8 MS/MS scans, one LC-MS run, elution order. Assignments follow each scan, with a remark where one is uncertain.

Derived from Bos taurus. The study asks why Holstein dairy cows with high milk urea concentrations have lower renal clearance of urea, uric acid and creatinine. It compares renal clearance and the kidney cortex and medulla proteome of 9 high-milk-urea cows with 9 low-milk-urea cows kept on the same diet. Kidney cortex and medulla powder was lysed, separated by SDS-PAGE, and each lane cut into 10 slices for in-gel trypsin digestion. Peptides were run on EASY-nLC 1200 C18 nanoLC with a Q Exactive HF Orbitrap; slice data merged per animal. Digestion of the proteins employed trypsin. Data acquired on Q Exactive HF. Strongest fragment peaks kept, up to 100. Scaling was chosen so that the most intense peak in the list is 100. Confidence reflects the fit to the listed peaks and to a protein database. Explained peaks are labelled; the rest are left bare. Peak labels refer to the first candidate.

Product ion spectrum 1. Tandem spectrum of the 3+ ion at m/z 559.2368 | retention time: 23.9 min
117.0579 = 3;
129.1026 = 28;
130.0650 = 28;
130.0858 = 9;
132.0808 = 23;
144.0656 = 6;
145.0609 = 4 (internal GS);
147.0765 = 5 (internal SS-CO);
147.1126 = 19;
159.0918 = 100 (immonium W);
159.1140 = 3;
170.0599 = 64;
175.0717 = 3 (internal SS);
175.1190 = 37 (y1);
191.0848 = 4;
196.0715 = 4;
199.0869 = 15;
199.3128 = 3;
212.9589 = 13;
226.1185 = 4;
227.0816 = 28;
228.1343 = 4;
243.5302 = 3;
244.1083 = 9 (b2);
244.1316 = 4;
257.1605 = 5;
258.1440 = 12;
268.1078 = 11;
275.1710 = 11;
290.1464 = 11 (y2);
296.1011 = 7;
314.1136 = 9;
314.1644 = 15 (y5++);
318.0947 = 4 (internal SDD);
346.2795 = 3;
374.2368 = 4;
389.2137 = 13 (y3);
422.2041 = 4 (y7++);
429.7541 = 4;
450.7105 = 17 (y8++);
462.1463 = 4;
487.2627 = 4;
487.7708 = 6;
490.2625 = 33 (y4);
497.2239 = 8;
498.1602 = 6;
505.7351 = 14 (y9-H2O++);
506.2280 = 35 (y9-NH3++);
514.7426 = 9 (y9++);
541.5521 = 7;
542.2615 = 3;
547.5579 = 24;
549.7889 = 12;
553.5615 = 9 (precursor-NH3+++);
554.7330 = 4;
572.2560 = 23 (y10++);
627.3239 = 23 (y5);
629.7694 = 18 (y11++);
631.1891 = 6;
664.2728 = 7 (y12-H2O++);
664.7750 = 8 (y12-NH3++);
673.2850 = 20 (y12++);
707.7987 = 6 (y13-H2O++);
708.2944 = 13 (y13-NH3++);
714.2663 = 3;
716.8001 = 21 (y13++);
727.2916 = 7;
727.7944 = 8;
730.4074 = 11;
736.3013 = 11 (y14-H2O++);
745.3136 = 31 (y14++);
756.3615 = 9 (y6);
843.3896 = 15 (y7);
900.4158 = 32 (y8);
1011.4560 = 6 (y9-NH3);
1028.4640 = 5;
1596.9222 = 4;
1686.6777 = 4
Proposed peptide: WGSSDDQGSEHTVDR
P(correct): 99%

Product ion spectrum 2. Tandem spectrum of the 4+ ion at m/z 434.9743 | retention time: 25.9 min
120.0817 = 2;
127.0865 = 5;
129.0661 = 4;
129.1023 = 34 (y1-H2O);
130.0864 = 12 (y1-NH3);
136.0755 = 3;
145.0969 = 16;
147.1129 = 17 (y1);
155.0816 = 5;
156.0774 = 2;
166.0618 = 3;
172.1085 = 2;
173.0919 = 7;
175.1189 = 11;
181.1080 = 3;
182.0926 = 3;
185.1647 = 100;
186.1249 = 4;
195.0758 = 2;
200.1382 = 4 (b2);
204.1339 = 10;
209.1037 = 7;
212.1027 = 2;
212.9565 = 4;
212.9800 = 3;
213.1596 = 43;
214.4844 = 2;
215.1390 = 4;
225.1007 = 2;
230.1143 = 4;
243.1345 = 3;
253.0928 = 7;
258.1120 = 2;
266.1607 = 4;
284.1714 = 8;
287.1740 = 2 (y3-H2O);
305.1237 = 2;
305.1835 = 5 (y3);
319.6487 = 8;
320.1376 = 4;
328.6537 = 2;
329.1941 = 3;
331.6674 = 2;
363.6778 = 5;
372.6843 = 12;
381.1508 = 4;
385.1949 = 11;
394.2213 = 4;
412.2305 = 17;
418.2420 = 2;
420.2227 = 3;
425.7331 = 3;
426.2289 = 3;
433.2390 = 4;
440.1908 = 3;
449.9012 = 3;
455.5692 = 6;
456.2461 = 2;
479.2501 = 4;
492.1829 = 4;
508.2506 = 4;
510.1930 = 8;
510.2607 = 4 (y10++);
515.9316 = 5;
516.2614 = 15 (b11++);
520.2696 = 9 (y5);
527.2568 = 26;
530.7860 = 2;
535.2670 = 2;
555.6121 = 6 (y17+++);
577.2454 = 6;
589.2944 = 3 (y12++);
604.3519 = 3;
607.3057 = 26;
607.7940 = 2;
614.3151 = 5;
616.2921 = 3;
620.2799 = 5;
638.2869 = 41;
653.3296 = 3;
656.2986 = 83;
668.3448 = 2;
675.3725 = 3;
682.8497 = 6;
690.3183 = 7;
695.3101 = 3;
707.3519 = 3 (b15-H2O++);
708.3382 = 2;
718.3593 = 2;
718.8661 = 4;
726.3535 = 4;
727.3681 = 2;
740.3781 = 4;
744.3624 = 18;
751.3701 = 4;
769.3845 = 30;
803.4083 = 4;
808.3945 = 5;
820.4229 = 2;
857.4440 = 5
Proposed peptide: AKNSASASGRTNAQSASK with an M+1 precursor
P(correct): 45%

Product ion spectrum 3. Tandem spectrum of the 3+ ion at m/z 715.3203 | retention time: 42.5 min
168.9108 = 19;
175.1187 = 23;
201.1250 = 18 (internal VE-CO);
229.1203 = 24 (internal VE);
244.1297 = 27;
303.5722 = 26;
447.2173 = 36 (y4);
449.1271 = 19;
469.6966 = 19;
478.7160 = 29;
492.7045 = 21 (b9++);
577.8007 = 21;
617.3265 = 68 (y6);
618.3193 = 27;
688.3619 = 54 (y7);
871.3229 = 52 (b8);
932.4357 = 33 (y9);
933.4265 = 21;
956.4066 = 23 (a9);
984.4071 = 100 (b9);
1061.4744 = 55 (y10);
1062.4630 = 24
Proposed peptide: PSHEM[+15.9949]TDGLVEDEAGINGEK
P(correct): 80%
Other candidates: PSH[+15.9949]EMTDGLVEDEAGINGEK 5%

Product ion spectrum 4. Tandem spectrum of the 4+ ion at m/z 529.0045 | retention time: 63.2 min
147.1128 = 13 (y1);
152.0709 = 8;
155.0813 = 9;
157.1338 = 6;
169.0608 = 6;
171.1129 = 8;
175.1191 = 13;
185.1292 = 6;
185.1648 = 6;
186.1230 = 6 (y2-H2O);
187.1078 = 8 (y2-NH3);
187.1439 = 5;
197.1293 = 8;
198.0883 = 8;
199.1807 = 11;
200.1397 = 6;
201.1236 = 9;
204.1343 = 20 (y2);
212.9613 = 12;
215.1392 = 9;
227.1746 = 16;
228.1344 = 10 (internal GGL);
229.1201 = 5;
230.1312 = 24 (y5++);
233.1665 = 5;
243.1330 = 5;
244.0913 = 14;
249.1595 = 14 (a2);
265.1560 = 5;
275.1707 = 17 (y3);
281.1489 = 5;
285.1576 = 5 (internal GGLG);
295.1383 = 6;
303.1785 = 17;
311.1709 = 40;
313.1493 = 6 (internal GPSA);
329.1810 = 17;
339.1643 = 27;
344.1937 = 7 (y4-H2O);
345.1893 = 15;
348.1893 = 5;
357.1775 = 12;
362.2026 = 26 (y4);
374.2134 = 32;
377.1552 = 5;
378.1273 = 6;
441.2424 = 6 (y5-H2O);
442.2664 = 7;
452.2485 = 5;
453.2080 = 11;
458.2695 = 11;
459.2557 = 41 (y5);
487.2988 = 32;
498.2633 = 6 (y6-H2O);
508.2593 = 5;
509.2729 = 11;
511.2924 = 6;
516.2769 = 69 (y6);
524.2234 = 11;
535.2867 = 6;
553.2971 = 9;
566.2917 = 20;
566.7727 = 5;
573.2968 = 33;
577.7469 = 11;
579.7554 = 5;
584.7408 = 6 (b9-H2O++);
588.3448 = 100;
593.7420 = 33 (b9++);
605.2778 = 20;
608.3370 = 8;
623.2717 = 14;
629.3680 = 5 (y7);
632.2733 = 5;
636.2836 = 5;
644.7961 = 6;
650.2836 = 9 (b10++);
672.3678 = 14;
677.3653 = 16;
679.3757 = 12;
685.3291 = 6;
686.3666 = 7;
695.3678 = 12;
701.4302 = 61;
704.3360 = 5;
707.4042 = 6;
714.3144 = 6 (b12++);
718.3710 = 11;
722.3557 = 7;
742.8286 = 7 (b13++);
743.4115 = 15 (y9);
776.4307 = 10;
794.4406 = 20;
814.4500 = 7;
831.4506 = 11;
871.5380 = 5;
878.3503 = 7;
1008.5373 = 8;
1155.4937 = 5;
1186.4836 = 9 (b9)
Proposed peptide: YIM[+31.9898]DHHDIEIAGGLGPSAGK
P(correct): 80%

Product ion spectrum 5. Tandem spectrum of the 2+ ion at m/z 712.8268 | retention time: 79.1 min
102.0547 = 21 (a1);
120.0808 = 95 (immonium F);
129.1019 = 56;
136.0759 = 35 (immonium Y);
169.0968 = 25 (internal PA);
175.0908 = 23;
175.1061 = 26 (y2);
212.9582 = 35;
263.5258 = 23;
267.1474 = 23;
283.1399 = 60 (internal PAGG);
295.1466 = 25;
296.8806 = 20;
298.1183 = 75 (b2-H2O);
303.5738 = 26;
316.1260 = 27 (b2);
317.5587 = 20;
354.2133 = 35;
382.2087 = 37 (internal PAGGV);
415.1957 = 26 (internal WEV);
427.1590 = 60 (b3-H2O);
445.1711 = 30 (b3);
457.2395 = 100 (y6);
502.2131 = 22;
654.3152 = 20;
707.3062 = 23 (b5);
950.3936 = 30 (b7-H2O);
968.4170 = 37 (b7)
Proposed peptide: EWEVYNFPAGGVG
P(correct): 85%

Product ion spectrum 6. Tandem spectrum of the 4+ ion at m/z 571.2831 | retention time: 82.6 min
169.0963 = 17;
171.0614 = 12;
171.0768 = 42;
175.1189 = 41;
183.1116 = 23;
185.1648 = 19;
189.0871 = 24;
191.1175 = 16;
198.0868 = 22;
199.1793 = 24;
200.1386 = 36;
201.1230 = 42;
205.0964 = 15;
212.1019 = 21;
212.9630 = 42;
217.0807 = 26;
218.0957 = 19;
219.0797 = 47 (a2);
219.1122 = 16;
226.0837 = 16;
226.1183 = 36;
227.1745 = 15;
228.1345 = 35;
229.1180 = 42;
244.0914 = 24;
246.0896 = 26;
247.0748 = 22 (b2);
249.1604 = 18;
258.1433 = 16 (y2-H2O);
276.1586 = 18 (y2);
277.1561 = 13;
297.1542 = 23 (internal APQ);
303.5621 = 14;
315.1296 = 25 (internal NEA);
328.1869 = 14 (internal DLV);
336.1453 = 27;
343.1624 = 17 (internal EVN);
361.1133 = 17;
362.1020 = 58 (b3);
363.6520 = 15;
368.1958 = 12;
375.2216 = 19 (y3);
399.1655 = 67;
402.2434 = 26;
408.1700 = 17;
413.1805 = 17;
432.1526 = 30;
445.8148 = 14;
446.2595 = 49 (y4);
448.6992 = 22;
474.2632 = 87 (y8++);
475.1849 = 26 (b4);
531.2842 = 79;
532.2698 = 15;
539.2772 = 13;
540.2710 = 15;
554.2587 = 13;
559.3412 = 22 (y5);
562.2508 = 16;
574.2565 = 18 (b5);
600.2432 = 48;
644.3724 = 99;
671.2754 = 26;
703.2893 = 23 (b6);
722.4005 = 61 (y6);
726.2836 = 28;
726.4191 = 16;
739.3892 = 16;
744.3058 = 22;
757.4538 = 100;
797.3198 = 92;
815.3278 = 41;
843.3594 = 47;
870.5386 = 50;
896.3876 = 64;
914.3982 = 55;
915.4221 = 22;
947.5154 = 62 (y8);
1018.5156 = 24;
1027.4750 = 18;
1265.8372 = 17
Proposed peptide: DMDLVEVNEAFAPQYLAVEK with an M+1 precursor
P(correct): 98%

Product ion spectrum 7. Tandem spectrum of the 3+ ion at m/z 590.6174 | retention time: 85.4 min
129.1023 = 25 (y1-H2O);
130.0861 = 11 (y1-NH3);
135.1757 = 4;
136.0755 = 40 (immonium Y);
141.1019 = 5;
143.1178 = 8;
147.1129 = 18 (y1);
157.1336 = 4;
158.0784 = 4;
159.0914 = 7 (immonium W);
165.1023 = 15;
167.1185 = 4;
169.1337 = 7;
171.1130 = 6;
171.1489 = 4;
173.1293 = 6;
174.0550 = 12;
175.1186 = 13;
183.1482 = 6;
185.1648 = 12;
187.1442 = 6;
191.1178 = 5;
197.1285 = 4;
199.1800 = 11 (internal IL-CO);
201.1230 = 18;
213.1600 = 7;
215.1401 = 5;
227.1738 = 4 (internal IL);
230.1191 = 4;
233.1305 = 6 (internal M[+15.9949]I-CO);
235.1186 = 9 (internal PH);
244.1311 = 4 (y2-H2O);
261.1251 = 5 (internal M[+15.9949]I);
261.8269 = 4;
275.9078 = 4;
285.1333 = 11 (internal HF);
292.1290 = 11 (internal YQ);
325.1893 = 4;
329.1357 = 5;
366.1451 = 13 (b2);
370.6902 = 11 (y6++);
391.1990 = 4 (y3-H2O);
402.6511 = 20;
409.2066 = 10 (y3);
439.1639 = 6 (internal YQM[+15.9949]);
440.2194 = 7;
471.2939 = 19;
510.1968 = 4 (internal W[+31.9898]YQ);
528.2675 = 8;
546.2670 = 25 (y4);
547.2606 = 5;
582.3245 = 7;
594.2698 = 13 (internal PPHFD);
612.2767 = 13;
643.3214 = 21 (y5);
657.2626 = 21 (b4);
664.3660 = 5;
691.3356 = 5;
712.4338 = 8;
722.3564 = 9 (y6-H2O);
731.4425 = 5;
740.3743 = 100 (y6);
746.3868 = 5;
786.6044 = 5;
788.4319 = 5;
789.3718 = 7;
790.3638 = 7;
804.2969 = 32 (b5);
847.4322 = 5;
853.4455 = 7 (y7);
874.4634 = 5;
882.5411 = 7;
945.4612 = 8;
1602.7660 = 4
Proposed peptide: FW[+31.9898]YQM[+15.9949]ILPPHFDK
P(correct): 90%

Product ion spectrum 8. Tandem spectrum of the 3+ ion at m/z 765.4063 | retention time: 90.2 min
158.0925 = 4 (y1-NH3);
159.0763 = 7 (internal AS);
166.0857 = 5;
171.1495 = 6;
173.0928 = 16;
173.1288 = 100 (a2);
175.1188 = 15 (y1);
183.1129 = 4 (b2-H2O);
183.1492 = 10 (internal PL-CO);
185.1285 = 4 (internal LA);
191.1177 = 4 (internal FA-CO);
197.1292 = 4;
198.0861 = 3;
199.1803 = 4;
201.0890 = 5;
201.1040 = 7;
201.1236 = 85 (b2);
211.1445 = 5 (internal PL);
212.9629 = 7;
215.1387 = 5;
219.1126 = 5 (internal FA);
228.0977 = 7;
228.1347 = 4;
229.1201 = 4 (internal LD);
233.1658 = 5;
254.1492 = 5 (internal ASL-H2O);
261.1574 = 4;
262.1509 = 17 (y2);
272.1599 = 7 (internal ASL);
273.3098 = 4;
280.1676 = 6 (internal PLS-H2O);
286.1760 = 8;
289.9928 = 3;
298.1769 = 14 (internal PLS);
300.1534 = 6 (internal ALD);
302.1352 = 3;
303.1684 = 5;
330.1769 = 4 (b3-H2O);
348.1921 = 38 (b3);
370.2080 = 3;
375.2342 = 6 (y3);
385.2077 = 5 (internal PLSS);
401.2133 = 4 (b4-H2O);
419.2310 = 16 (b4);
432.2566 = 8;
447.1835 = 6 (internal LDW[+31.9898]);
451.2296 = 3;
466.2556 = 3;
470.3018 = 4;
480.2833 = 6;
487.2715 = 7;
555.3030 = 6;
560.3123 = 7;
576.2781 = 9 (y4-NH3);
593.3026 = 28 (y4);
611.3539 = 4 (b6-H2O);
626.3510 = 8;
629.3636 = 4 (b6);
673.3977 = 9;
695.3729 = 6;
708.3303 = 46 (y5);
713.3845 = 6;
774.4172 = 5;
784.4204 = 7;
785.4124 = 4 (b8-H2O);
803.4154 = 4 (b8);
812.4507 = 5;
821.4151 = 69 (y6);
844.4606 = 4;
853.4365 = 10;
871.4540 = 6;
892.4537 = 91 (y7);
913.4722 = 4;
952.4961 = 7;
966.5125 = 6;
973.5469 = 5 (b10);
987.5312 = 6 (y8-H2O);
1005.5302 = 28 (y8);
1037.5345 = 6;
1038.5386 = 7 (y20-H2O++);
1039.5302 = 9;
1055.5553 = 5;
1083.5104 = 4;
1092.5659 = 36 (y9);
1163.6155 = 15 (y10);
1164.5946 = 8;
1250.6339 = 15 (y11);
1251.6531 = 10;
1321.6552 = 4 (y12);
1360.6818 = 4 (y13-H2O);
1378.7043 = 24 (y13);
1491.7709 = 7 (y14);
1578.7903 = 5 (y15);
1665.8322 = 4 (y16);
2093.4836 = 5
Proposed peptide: TVFAPLSSLGASASLALDW[+31.9898]LSR
P(correct): 90%